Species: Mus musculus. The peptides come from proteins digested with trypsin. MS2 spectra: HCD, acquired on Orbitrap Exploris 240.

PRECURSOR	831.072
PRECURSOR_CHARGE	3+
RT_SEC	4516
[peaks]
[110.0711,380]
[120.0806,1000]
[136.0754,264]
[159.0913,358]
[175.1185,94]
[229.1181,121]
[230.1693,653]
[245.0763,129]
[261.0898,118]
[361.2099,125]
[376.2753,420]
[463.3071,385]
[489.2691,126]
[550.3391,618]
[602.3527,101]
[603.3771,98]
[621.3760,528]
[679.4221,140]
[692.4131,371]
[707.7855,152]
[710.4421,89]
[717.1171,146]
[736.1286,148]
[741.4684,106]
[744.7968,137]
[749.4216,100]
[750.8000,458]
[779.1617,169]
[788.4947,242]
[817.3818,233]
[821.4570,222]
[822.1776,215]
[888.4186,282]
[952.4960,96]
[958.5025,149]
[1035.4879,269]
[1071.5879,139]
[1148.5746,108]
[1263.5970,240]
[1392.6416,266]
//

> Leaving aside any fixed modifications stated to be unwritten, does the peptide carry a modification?
Yes, the peptide carries a TMT 6/10/11-plex tag on K20.

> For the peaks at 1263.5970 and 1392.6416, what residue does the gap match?
The two peaks differ by 129.0446; this matches glutamate (E), residue mass 129.0426.

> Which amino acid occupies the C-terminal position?
K (lysine).

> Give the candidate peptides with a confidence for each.
VRGPEYDAFLDEFMEAASSK(+229.16), confident, 99%

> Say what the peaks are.
b2-17^2 120.0806; tag ion 230.1693; y3 550.3391; y4 621.3760; y1 376.2753; y2 463.3071; y5 692.4131; b8 888.4186; b9 1035.4879; b12 1392.6416; imm(Y) 136.0754; b11 1263.5970; b7 817.3818; y6 821.4570; internal DE 245.0763; internal LD 229.1181; internal ME 261.0898; b10 1148.5746; y7 952.4960

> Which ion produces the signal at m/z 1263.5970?
m/z 1263.5970, ion b11, the first 11 residues (VRGPEYDAFLD), charge 1+.